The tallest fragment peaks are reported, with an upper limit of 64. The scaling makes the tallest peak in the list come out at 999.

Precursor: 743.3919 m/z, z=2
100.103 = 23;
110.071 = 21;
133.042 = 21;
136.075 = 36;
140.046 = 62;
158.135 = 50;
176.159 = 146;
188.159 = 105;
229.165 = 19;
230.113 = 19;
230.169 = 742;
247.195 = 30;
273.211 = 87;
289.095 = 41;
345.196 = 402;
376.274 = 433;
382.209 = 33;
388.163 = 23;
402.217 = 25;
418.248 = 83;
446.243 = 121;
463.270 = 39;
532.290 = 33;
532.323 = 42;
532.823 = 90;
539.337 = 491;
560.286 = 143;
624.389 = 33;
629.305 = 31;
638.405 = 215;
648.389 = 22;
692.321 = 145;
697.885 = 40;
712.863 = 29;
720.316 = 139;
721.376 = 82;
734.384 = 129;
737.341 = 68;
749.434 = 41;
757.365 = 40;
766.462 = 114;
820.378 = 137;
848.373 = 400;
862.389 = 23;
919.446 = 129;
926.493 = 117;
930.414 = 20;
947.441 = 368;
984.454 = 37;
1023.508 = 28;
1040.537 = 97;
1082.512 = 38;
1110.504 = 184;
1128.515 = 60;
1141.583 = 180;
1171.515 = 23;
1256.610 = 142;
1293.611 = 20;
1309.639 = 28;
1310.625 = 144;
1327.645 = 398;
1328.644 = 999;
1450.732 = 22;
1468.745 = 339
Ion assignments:
376.274	y1
539.337	y2
638.405	y3
766.462	y4
926.493	y5
1040.537	y6
1141.583	y7
345.196	b1
446.243	b2
560.286	b3
720.316	b4
848.373	b5
947.441	b6
1110.504	b7
749.434	y4-NH3
1023.508	y6-NH3
930.414	b6-NH3
418.248	a2
532.290	a3
692.321	a4
820.378	a5
919.446	a6
1082.512	a7
734.384	prec-H2O^2+
289.095	int C(+57.02)Q
388.163	int C(+57.02)QV
133.042	imm C(cam)
136.075	imm Y
230.169	cleaved tag
Top candidate: (+229.16)-DTNC(+57.02)QVYK(+229.16)
Assignment confidence: confident, 99%
Also possible: n/a
PTMs: a TMT 6/10/11-plex tag on the N-terminus, carbamidomethylation on C4 and a TMT 6/10/11-plex tag on K8; Molecular formula: C58[13C]8H106N14[15N]2O20S; Error: -0.4 ppm; Explained intensity: 60%; Bond coverage: 7 of 7; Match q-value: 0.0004; Protein match: ZP domain-containing protein (NEMVEDRAFT_v1g204835, A7S0C8); Protein positions: 97-104; Precursor neutral mass: 1484.769 Da; Residues whose order the peaks leave open: none

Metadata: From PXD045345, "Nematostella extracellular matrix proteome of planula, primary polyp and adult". In terms of species, the sample is from Nematostella vectensis. Sample conditions: material: decellularized mesoglea (extracellular matrix). The digestion used trypsin. Data were collected on Q Exactive.